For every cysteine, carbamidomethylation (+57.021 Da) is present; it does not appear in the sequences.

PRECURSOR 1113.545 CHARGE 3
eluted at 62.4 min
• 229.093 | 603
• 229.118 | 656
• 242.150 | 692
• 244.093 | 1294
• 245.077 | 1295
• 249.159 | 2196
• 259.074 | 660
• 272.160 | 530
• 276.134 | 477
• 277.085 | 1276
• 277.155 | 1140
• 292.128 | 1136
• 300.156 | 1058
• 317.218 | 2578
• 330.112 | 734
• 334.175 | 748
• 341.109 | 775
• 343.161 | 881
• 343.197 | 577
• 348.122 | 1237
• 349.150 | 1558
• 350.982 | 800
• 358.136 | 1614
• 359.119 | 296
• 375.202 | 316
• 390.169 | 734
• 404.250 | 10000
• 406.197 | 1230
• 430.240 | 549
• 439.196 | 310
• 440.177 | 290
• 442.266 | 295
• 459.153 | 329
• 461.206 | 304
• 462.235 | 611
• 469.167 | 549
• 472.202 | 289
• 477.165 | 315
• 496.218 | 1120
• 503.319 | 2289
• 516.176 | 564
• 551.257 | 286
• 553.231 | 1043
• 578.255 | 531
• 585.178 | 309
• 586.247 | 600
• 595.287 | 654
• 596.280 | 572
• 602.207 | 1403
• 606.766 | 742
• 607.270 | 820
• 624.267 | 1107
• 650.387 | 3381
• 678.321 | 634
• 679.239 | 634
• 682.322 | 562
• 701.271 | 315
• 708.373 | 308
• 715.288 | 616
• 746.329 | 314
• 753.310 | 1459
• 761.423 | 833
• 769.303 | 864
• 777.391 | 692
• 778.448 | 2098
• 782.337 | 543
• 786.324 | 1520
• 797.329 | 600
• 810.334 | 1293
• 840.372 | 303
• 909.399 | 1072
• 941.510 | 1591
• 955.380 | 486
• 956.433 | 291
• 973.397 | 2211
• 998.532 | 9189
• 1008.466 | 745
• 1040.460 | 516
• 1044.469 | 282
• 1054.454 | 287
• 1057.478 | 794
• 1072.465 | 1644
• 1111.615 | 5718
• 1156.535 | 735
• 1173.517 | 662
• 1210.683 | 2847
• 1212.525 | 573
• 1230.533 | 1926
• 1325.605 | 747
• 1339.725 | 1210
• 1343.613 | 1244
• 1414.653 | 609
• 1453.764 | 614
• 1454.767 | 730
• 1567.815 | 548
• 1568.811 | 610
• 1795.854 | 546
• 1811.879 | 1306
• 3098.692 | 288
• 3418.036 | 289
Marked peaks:
internal NN: 229.09
internal LD: 229.12
internal GIA: 242.15
internal EN: 244.09
internal DE: 245.08
a_2: 249.16
internal EM(ox)-H2O: 259.07
internal TGI: 272.16
internal QF: 276.13
internal EM(ox): 277.09
b_2: 277.16
internal YQ: 292.13
internal ALD: 300.16
y_3: 317.22
internal EM(ox)A-H2O: 330.11
internal IGY: 334.18
internal DEN-H2O: 341.11
internal NEV: 343.16
internal TGIA: 343.20
internal EM(ox)A: 348.12
internal GYQ: 349.15
internal ENN: 358.14
internal DEN: 359.12
internal QFV: 375.20
internal LEM(ox): 390.17
y_4: 404.25
b_3: 406.20
internal YQF: 439.20
internal LEM(ox)A: 461.21
internal IGYQ: 462.24
internal LDEN: 472.20
internal EM(ox)AE: 477.17
internal GYQF: 496.22
y_5: 503.32
b_4: 553.23
b_5: 624.27
y_6: 650.39
b_6: 753.31
y_7-NH3: 761.42
y_7: 778.45
a_7: 782.34
b_7: 810.33
b_8-CH4SO: 909.40
y_8: 941.51
b_8-H2O: 955.38
b_8: 973.40
y_9: 998.53
b_9-CH4SO: 1008.47
a_9: 1044.47
b_9-H2O: 1054.45
b_9: 1072.47
y_10: 1111.62
b_10: 1173.52
y_11: 1210.68
b_11-H2O: 1212.53
b_11: 1230.53
b_12-H2O: 1325.61
y_12: 1339.73
b_12: 1343.61
b_13: 1414.65
y_13: 1453.76
y_13 iso1: 1454.77
y_14: 1567.82
y_14 iso1: 1568.81
y_16: 1811.88
Putative peptide: YLEM(ox)AEGYVTGIALDENNEVIGYQFVSLGK [99%]
PTMs: oxidation on M4 | Elemental formula: C150H228N34O50S | Theoretical neutral mass: 3337.6064 Da | Bonds covered: 25 of 29 | Protein: NIF system FeS cluster assembly NifU N-terminal domain-containing protein (RIL182_01791, C7GFG2) | Protein's organism: Roseburia intestinalis | Observed mass: 3337.613 Da | Residues the ladder does not order: Y1-L2, D15-E16, L28-K30

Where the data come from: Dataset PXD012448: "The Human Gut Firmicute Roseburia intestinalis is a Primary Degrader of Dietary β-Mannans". The sample analysed here came from Roseburia intestinalis L1-82. Conditions of this sample: strain: L1-82; genome: PRJNA30005; medium: YCFA with 0.5% acetylated galactoglucomannan; time: mid-exponential phase. Protease for the digest: trypsin. Fragmentation was carried out by HCD, with Q Exactive as the instrument.